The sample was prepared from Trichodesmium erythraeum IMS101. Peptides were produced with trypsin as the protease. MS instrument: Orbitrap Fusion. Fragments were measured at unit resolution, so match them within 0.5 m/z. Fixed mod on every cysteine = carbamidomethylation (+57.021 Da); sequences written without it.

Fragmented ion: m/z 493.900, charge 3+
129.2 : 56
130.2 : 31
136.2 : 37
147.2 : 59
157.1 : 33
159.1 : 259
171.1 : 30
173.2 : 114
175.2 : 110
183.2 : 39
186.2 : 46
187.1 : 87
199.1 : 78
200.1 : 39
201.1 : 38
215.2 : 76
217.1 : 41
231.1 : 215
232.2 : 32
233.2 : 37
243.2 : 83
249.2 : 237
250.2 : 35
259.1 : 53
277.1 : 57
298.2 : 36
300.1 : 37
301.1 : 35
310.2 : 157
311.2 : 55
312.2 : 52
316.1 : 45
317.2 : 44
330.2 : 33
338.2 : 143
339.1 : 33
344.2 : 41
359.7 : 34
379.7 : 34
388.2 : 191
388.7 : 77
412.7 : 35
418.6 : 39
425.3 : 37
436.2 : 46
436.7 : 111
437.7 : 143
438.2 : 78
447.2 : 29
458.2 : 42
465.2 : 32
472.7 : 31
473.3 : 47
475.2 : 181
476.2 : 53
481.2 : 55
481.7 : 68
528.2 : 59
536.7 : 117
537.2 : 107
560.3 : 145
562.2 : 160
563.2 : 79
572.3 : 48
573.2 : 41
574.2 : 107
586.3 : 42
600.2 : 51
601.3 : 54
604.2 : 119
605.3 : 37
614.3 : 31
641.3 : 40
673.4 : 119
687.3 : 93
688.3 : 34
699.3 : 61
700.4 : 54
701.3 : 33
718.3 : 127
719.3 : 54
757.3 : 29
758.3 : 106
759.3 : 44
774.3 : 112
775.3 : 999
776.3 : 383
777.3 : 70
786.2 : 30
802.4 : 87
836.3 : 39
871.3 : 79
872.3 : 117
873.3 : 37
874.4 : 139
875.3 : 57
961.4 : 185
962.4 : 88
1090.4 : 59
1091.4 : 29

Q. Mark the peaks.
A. 175.2 = y1, 338.2 = y2, 475.2 = y3, 604.2 = y4, 718.3 = y5, 775.3 = y6, 388.2 = y6++, 874.4 = y7, 437.7 = y7++, 961.4 = y8, 481.2 = y8++, 1090.4 = y9, 277.1 = b2, 157.1 = y1-H2O, 458.2 = y3-NH3, 586.3 = y4-H2O, 758.3 = y6-NH3, 536.7 = y9-H2O++, 687.3 = b6-H2O, 249.2 = a2, 476.2 = y3 M+1, 605.3 = y4 M+1, 688.3 = b6-H2O M+1, 719.3 = y5 M+1, 759.3 = y6-NH3 M+1, 776.3 = y6 M+1, 875.3 = y7 M+1, 962.4 = y8 M+1, 1091.4 = y9 M+1

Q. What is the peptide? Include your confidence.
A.
#1 EFIESVGNEHYR (confidence 0.99)

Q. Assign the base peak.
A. For m/z 775.3, the assignment is y6: the last 6 residues (GNEHYR), charge 1+.